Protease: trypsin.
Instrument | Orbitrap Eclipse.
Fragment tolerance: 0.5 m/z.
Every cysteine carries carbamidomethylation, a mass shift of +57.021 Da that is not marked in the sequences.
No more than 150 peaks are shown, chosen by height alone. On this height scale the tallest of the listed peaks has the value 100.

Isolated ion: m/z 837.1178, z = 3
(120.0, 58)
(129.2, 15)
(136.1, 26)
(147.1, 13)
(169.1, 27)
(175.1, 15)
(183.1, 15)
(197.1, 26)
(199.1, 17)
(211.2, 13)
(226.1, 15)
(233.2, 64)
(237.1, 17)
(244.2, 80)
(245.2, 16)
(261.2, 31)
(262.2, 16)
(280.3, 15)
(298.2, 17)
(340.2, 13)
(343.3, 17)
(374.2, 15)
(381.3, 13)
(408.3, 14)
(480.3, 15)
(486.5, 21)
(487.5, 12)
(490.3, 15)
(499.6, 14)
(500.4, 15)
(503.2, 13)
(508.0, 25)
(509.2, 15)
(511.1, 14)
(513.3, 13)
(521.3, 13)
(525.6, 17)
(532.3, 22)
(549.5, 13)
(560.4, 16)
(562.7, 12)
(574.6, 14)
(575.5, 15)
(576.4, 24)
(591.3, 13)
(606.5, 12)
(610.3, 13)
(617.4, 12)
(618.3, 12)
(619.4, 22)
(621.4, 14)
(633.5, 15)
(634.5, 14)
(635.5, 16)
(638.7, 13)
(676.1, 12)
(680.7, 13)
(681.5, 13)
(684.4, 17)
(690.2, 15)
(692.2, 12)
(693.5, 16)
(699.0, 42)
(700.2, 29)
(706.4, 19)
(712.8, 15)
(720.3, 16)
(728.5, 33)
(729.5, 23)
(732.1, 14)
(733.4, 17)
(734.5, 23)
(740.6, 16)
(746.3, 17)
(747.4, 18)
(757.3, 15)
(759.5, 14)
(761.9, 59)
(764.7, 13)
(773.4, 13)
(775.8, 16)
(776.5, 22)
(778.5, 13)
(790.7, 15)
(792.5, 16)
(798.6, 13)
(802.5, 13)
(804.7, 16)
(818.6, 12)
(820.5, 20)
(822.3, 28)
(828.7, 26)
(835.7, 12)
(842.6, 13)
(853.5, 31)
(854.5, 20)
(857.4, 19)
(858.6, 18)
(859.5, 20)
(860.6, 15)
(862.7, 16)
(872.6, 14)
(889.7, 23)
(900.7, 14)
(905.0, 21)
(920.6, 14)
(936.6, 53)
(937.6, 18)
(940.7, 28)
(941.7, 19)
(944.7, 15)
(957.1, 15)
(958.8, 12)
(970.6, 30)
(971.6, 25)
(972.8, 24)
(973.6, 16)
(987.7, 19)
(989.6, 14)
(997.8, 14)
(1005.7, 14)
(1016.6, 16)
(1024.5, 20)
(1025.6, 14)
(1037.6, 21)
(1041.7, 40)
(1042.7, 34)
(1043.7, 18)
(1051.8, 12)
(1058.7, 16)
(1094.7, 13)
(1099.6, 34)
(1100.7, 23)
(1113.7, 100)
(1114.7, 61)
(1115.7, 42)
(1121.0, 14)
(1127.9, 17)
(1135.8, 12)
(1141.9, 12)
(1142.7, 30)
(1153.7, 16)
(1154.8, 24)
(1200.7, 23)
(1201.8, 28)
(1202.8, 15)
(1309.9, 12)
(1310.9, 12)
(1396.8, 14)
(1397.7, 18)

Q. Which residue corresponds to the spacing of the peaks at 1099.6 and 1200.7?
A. The gap comes to 101.1. The residue that fits is threonine (T), residue mass 101.0.

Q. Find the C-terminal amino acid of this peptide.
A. Lysine (K).

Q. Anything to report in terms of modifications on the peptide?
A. No modification to report.

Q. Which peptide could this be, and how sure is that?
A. FLFLIVHTAAPVTYDTTEFVPK
Probability correct: 99%
Alternative assignments: nothing close

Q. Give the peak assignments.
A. 244.2 [y2], 343.3 [y3], 619.4 [y5], 936.6 [y8], 1099.6 [y9], 1200.7 [y10], 1396.8 [y12], 699.0 [y12++], 734.5 [y13++], 820.5 [y15++], 1051.8 [y19++], 261.2 [b2], 408.3 [b3], 521.3 [b4], 1113.7 [b10], 1309.9 [b12], 129.2 [y1-H2O], 233.2 [a2], 120.0 [imm. F], 136.1 [imm. Y], 937.6 [y8 isotope], 1100.7 [y9 isotope], 1114.7 [b10 isotope], 1310.9 [b12 isotope]

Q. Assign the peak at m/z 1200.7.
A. What appears at m/z 1200.7 is y10, namely the last 10 residues (TYDTTEFVPK), charge 1+.